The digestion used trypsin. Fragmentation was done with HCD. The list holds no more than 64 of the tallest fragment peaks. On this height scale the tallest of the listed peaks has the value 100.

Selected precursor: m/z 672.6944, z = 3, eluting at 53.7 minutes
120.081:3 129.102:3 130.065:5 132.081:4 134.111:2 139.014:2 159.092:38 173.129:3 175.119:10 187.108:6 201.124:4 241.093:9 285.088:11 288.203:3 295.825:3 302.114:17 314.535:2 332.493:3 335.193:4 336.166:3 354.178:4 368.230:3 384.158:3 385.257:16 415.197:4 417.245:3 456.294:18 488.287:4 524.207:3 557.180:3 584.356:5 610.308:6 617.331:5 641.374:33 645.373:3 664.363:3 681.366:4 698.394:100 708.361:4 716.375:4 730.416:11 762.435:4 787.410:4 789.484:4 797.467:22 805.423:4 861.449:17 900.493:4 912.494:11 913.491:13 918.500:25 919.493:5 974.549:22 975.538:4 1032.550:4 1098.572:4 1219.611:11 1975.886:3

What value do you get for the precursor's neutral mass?
(m/z − 1.00728) × 3 = 2015.061 Da.

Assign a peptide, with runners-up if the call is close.
- [+42.0106]-APGHVSLTLWDVGGQAPLR - 0.99

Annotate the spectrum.
y1 at 175.119, y2 at 288.203, y3 at 385.257, y4 at 456.294, y5 at 584.356, y6 at 641.374, y7 at 698.394, y8 at 797.467, y9 at 912.494, y10 at 1098.572, b8 at 805.423, b9 at 918.500, b11 at 1219.611, b11^2 at 610.308, y3-NH3 at 368.230, y7-NH3 at 681.366, b8-H2O at 787.410, b9-H2O at 900.493, internal SL-CO at 173.129, internal VS at 187.108, internal SL at 201.124, internal WD at 302.114, internal GQAP at 354.178, internal LWD at 415.197, W immonium at 159.092, y9 iso1 at 913.491

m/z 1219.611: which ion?
m/z 1219.611 = b11; the first 11 residues (APGHVSLTLWD), charge 1+.

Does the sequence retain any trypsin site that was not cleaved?
There are none.